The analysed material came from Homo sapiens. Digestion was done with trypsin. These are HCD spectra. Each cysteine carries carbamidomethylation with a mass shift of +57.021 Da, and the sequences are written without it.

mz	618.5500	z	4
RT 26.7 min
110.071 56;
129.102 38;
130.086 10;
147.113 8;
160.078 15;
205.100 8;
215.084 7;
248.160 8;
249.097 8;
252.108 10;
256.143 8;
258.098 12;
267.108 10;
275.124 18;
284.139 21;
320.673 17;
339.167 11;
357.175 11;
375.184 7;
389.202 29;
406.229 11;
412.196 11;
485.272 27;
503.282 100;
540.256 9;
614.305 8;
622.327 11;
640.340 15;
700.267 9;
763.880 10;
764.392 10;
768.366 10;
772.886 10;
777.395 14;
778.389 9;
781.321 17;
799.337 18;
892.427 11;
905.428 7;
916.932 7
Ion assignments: 147.113 = y1 +K, 248.160 = y2 +T, 406.229 = y4 +GT, 503.282 = y5 +P, 640.340 = y6 +H, 320.673 = y6 2+, 777.395 = y7 +H, 389.202 = y7 2+, 892.427 = y8 +N(+0.98), 772.886 = y13 2+, 700.267 = b6, 799.337 = b7 +V, 129.102 = y1-H2O, 130.086 = y1-NH3, 485.272 = y5-H2O, 622.327 = y6-H2O, 763.880 = y13-H2O 2+, 215.084 = b2-H2O, 781.321 = b7-H2O, 205.100 = a2, 249.097 = EH-H2O internal, 252.108 = HN internal, 256.143 = PW-CO internal, 267.108 = EH internal, 275.124 = HH internal, 284.139 = PW internal, 357.175 = QLN(+0.98) internal, 412.196 = PWQ internal, 540.256 = PWQQ internal, 768.366 = PWQQLN(+0.98) internal, 110.071 = immonium H
Matches: {"MTEHNSVKPWQQLN(+0.98)HHPGTTK": "95%"}
Modifications: deamidation on N14 | Formula: C107H163N33O33S | Theoretical neutral mass: 2470.1812 Da | Matched intensity: 87% | Bonds covered: 10 of 20 | Protein: Probable tubulin polyglutamylase TTLL2 (TTLL2, Q9BWV7) | Taxon: Homo sapiens | Observed mass: 2470.171 Da | Order not shown by the fragments: M1-S6, P9-L13, G18-T19